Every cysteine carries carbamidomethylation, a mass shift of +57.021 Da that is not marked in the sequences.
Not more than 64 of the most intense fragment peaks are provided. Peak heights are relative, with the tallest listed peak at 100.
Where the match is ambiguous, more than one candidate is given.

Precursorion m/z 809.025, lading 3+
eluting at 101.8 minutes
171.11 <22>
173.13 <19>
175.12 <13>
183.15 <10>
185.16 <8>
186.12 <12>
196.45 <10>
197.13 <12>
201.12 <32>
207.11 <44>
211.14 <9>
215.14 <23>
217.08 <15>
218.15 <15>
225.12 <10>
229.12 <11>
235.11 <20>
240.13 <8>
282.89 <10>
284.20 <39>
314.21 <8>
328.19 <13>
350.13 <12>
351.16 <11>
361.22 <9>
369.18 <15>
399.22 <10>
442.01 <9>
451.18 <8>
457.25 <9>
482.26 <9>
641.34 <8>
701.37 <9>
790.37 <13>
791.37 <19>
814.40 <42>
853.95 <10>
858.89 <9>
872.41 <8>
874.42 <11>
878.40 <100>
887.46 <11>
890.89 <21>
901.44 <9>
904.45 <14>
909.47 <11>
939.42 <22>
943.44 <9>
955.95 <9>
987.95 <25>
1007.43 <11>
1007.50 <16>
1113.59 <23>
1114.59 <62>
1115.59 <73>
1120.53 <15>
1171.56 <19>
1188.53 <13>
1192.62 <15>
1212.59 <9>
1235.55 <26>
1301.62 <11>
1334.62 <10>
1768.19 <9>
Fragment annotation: 207.11 -> a2 | 987.95 -> y17²⁺ | 939.42 -> y16²⁺ | 890.89 -> y15²⁺ | 235.11 -> b2 | 1120.53 -> y9-H2O | 350.13 -> b3 | 955.95 -> y17-CH4SO²⁺ | 858.89 -> y15-CH4SO²⁺ | 451.18 -> b4
Candidate sequences: {"SFDTPPPPM(ox)DEGHDFYQTISK": "strong"}
Chemical formula: C108H153N25O37S; Monoisotopic mass: 2424.0580 Da; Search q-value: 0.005; Source protein: Phosphoglycerate mutase (pgam1b, A0A671TEY4); Organism: Sparus aurata; Observed mass: 2424.053 Da; Residues whose order the peaks leave open: S1-F2, P7-K21

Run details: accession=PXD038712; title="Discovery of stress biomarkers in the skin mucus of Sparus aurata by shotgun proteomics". The sample under study is from Sparus aurata. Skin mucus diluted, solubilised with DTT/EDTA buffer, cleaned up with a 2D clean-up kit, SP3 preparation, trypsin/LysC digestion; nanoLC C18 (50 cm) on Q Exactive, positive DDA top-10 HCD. Experimental condition: material: skin mucus; treatment: hypoxia. Proteolytic enzyme: trypsin. The mass spectrometer used for acquisition was Q Exactive.